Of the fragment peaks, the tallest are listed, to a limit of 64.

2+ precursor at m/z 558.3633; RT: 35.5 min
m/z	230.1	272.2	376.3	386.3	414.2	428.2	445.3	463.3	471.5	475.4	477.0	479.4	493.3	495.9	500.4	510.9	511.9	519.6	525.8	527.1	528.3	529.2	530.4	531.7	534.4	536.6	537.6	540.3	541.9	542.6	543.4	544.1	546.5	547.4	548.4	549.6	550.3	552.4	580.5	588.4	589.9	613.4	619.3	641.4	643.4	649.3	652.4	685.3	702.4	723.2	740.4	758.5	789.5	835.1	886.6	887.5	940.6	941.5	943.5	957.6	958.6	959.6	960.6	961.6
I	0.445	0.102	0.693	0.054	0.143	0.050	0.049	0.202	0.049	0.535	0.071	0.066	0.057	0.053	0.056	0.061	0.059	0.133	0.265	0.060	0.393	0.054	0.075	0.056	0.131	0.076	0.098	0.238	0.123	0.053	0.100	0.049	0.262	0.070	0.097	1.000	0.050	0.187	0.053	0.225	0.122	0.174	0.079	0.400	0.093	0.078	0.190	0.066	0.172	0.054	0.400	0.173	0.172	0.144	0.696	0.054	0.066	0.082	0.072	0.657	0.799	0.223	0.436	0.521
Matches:
#1 [TMT6plex]-LAPAGTK[TMT6plex] [fairly high]
Modified residues: a TMT 6/10/11-plex tag on the N-terminus and a TMT 6/10/11-plex tag on K7
Formula: C45[13C]8H92N10[15N]2O13
Intensity explained: 23%
Bond coverage: 3 of 6
Protein's organism: Homo sapiens
Measured neutral mass: 1114.712 Da
Order taken from the database: L1-A2, P3-A4, G5-T6
Annotated peaks:
- 376.3: y1
- 534.4: y3
- 702.4: y5
- 414.2: b2
- 740.4: b6
- 588.4: y4-NH3
- 685.3: y5-NH3
- 493.3: b3-H2O
- 386.3: a2
- 549.6: parent-H2O²⁺

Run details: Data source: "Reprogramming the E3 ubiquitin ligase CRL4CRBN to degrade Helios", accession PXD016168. Source species: Homo sapiens. Sample details: run type: fraction series; strain: Jurkat; material: cells; health: T-cell acute lymphoblastic leukemia cell line; time: 4 hours; tmt channels: vehicle (DMSO) x3, ALV1 1 µM, ALV2 1 µM; fraction: 4. Digestion of the proteins employed trypsin. Note that the data were acquired on Orbitrap Fusion Lumos with CID fragmentation. Low-resolution MS/MS; allow 0.5 m/z on fragment masses.